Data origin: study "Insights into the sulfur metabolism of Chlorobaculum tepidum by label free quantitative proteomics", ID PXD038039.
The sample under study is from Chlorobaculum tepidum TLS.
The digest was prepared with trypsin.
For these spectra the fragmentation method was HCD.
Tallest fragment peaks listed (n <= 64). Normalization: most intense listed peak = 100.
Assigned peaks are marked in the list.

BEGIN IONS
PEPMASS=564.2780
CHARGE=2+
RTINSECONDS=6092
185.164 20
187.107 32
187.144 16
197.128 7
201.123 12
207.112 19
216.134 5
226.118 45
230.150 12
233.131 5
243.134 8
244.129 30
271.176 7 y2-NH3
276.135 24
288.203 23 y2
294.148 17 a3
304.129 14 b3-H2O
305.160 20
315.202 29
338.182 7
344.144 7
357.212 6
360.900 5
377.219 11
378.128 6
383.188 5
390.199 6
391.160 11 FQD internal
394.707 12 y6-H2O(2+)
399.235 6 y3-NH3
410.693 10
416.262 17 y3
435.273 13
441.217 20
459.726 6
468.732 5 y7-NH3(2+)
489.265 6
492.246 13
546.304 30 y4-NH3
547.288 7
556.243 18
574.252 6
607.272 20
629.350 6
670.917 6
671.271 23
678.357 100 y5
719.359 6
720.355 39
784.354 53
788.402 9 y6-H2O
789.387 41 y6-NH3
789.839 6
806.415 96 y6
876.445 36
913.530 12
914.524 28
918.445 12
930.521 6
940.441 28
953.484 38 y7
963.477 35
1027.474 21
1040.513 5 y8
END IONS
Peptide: SSFQDFQLR - 99%
Mods: none | Share of listed intensity explained: 36% | Protein: DNA primase (dnaG, Q8KC38)
Probable co-eluting peptide: VSGVLDDFM(ox)K (2+), giving b2 (187.107), b3 (244.129), y3 (441.217), y4 (556.243), y5 (671.271), y6 (784.354), y8 (940.441), y9 (1027.474)